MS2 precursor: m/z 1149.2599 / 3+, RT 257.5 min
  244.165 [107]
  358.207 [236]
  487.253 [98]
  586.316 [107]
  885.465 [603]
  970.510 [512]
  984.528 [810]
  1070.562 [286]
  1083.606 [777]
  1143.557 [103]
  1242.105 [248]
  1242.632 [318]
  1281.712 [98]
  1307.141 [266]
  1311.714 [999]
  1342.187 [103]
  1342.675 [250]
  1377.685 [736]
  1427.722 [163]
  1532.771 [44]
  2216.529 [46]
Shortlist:
1) MAEALNAIRPTLSYGDFANVDIVVEAVVENPK (0.90)
PTMs: none; Theoretical neutral mass: 3444.7599 Da; Precursor mass error: -0.6 ppm; Bond coverage: 10 of 31; From protein: Fatty acid oxidation complex subunit alpha (fadB, Q88L02); Residues: 375-406; Observed mass: 3444.758 Da; Residues whose order the peaks leave open: M1-R9, P10-L12, S13-V20, D21-I22, E25-V27, P31-K32
Interpreted peaks: y12 = 1311.714, y9 = 984.528, y10 = 1083.606, y8 = 885.465, b9 = 970.510, y3 = 358.207, y2 = 244.165, y5 = 586.316, y4 = 487.253, b12 = 1281.712

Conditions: This one is from Pseudomonas putida KT2440. Experimental condition: strain: PaW85 (KT2440 isogenic); material: whole cells; genotype: wild type; medium: M9 glucose + casamino acids; time: mid-log phase. Digestion: trypsin. The instrument used was LTQ Orbitrap XL.